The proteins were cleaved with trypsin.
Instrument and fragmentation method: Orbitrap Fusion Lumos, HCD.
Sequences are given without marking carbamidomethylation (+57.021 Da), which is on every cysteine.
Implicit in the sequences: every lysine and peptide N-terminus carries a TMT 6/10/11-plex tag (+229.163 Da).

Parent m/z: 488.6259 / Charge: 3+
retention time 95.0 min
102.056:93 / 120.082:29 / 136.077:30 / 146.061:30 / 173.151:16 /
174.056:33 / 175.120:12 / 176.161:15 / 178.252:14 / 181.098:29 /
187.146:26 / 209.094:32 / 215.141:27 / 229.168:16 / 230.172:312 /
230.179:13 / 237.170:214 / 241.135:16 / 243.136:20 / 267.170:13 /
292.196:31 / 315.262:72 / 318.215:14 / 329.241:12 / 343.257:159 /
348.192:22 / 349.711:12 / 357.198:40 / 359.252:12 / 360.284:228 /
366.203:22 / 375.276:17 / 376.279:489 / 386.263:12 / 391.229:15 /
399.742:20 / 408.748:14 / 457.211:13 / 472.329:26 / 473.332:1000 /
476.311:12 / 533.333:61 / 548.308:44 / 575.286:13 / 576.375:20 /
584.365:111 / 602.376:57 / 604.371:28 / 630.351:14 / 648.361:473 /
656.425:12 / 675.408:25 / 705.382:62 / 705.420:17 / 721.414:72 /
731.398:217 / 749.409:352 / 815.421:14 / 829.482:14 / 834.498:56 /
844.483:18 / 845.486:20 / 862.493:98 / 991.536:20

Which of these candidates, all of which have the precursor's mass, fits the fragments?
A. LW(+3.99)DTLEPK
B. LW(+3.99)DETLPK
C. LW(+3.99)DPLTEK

Choose A, LW(+3.99)DTLEPK.

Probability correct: 90%
Fragment annotation: 473.332 [y2]; 376.279 [y1]; 648.361 [b3]; 749.409 [b4]; 230.172 [whole tag]; 731.398 [b4-H2O]; 237.170 [y2++]; 343.257 [b1]; 584.365 [y3-H2O]; 862.493 [b5]; 102.056 [E immonium]; 721.414 [a4]; 315.262 [a1]; 533.333 [b2]; 602.376 [y3]; 834.498 [a5]; 215.141 [internal TL]; 187.146 [internal TL-CO]; 991.536 [b6]; 243.136 [internal LE]; 844.483 [b5-H2O]; 630.351 [b3-H2O]; 359.252 [y1-NH3]